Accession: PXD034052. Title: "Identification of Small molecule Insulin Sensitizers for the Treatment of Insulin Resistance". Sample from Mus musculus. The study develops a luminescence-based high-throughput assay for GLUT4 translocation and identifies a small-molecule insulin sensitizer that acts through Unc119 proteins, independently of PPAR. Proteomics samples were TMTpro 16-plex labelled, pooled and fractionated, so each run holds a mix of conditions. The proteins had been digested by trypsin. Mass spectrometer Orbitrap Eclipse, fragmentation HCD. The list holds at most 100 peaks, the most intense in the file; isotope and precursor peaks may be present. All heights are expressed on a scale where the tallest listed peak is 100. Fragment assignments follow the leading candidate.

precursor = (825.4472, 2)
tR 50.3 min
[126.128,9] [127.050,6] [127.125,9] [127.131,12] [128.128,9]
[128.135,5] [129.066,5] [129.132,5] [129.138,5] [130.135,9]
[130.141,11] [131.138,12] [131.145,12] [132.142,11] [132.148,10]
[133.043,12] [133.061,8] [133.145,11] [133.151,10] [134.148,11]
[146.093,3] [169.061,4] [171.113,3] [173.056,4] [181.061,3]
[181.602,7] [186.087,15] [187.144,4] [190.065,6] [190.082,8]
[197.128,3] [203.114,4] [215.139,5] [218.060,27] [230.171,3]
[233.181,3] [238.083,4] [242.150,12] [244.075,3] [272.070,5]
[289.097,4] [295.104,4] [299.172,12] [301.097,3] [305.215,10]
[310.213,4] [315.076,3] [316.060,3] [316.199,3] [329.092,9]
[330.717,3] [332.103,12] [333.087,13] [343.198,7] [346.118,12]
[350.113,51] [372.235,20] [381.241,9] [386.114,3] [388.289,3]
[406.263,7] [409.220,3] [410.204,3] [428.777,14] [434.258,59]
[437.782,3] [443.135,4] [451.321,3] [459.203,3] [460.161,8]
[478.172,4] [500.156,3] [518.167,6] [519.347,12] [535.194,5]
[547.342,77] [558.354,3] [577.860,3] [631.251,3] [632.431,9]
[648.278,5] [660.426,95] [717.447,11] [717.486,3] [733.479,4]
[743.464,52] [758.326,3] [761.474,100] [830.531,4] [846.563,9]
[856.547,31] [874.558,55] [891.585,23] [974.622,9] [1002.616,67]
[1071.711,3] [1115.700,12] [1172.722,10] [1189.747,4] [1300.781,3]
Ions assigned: 190.082 y2 +GN; 350.113 y3 +C(cam); 478.172 y4 +Q; 535.194 y5 +G; 648.278 y6 +L; 434.258 b1 +(tmtpro)-E; 547.342 b2 +I; 660.426 b3 +I; 761.474 b4 +T; 874.558 b5 +L; 1002.616 b6 +Q; 1115.700 b7 +L; 1172.722 b8 +G; 1300.781 b9 +Q; 173.056 y2-NH3; 332.103 y3-H2O; 333.087 y3-NH3; 460.161 y4-H2O; 518.167 y5-NH3; 631.251 y6-NH3; 743.464 b4-H2O; 856.547 b5-H2O; 406.263 a1; 519.347 a2; 632.431 a3; 733.479 a4; 846.563 a5; 974.622 a6; 171.113 int. LG; 186.087 int. GQ; 187.144 int. IT-CO; 190.065 int. C(cam)G-CO; 197.128 int. IT-H2O; 215.139 int. IT; 218.060 int. C(cam)G; 242.150 int. LQ; 289.097 int. QC(cam); 299.172 int. QLG; 343.198 int. TLQ; 346.118 int. GQC(cam); 459.203 int. LGQC(cam); 133.043 imm(C(cam)); 305.215 cleaved tag; 126.128 reporter; 127.125 reporter; 127.131 reporter; 128.128 reporter; 128.135 reporter; 129.132 reporter; 129.138 reporter; 130.135 reporter; 130.141 reporter; 131.138 reporter; 131.145 reporter; 132.142 reporter; 132.148 reporter; 133.145 reporter; 133.151 reporter; 134.148 reporter
Top candidate: (tmtpro)-EIITLQLGQC(cam)GN
Confidence: 0.99
Other possibilities: none
PTMs: a TMTpro tag on the N-terminus and carbamidomethylation on C10
Formula: C64[13C]7H121N17[15N]2O23S
Error: +1.2 ppm
Explained intensity: 82%
Precursor neutral mass: 1648.880 Da
Specificity: one end was not made by the enzyme
Residues the ladder does not order: G11-N12